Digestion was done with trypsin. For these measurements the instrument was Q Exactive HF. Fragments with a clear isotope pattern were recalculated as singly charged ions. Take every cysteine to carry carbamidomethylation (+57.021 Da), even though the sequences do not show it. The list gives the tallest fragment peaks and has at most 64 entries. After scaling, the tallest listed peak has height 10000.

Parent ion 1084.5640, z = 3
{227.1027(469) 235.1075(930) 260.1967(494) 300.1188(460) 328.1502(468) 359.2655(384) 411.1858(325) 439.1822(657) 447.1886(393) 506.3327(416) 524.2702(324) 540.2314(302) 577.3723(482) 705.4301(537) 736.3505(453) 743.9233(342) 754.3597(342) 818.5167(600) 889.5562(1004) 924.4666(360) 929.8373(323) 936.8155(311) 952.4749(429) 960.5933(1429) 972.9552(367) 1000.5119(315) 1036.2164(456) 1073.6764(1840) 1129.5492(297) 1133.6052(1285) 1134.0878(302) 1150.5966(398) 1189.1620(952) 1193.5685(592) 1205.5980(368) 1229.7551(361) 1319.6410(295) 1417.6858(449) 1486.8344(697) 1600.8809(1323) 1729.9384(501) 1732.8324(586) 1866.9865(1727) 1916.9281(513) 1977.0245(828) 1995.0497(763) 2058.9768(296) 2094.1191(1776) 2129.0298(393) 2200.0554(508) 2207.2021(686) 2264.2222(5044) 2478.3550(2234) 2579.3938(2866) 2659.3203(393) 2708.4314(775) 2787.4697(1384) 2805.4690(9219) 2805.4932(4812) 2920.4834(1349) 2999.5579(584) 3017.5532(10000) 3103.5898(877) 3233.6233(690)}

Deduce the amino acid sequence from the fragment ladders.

Precursor: m/z 1084.5640; charge: 3+; neutral mass: 3250.670 Da.

Take water plus a proton (19.018) as the start and read the y series from the C-terminus:
y2 260.1967: +241.1789 = perhaps K + L/I (order unknown)
y3 359.2655: +99.0688 = V
y4 506.3327: +147.0672 = F
y5 577.3723: +71.0396 = A
y6 705.4301: +128.0578 = Q
y7 818.5167: +113.0866 = L/I
y8 889.5562: +71.0395 = A
y9 960.5933: +71.0371 = A
y10 1073.6764: +113.0831 = L/I
y12 1229.7551: +156.0787 = perhaps G + V (order unknown)
y14 1486.8344: +257.0793 = perhaps C(+57.02) + P (order unknown)
y 1600.8809: +114.0465 = tentatively N, or G + G
y 1729.9384: +129.0575 = E
y 1866.9865: +137.0481 = H
y 1995.0497: +128.0632 = Q
y 2094.1191: +99.0694 = V
y 2207.2021: +113.0830 = L/I
y 2264.2222: +57.0201 = G
y 2478.3550: +214.1328 = perhaps L/I + T (order unknown)
y 2579.3938: +101.0388 = T
y 2708.4314: +129.0376 = E
y 2805.4932: +97.0618 = P
y 3017.5532: +212.0600 = perhaps D + P (order unknown)
The last y ion falls 234.12 short of MH+, which corresponds to perhaps H + P (order unknown)

b ladder (N-terminus first), start = proton (1.007):
b2 235.1075: +234.1002 = perhaps A + Y, or F + S, or H + P (order unknown)
b4 447.1886: +212.0811 = perhaps D + P (order unknown)

Reading, N- to C-terminus: {234.1002}{212.0811}PET{214.1328}GLVQHE{114.0465}{257.0793}{156.0787}LAALQAFV{241.1789} (unresolved stretches are given as masses). Mass does not tell L from I, so L stands for either.

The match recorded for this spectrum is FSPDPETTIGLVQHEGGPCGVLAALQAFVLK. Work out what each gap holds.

FS accounts for the 234.1002 gap (calc. 234.100).
PD accounts for the 212.0811 gap (calc. 212.080).
TI accounts for the 214.1328 gap (calc. 214.132).
GG accounts for the 114.0465 gap (calc. 114.043).
PC[Carbamidomethyl] accounts for the 257.0793 gap (calc. 257.083).
GV accounts for the 156.0787 gap (calc. 156.090).
LK accounts for the 241.1789 gap (calc. 241.179).
The peptide's calculated mass is 3250.670 Da.

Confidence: 0.99
Matched peaks: y2 = 260.1967, y3 = 359.2655, y4 = 506.3327, y5 = 577.3723, y6 = 705.4301, y7 = 818.5167, y8 = 889.5562, y9 = 960.5933, y10 = 1073.6764, y12 = 1229.7551, y14 = 1486.8344, y14^2+ = 743.9233, y16 = 1600.8809, y17 = 1729.9384, y18 = 1866.9865, y19 = 1995.0497, y20 = 2094.1191, y21 = 2207.2021, y22 = 2264.2222, y23^2+ = 1189.1620, y24 = 2478.3550, y25 = 2579.3938, y26 = 2708.4314, y27 = 2805.4932, y28 = 2920.4834, y29 = 3017.5532, b2 = 235.1075, b4 = 447.1886, y19-18 = 1977.0245, y27-18 = 2787.4697, y29-18 = 2999.5579, int PE = 227.1027, int SPD = 300.1188, int PET = 328.1502, int PDPE = 439.1822, int PDPET = 540.2314